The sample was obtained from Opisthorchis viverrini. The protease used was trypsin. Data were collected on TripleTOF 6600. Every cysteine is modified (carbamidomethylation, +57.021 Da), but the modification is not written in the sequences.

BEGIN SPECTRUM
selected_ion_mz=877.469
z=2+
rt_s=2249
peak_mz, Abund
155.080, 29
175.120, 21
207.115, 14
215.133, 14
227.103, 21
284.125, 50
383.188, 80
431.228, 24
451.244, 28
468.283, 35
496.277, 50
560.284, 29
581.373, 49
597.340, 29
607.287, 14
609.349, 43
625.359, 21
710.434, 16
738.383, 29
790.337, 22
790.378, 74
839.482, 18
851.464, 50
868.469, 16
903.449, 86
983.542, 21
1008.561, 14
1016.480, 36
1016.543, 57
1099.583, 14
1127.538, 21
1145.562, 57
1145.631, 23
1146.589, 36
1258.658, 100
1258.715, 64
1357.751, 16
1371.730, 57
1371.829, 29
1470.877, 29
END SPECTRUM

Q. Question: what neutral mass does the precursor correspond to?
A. From (m/z − 1.00728) × 2 we get 1752.923 Da.

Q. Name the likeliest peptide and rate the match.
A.
- GPEVIIELITEEQQR (99%)

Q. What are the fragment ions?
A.
y10 1258.658
y7 903.449
b4 383.188
y6 790.378
y9 1145.562
y8 1016.543
y11 1371.730
b5 496.277
b3 284.125
b6 609.349
a5 468.283
b2 155.080
y4 560.284
y3 431.228
y1 175.120
int PE 227.103
precursor-H2O++ 868.469

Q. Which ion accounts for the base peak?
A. mz=1258.658; ion=y10; description=the last 10 residues (IELITEEQQR), charge 1+

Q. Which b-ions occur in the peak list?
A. b2, b3, b4, b5 and b6.

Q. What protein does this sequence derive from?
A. Galactoside-binding lectin (X801_09496, A0A1S8WJT2), residues 68 to 82 (shared; other genes: 1).

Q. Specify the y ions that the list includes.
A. y1, y3, y4, y6, y7, y8, y9, y10 and y11.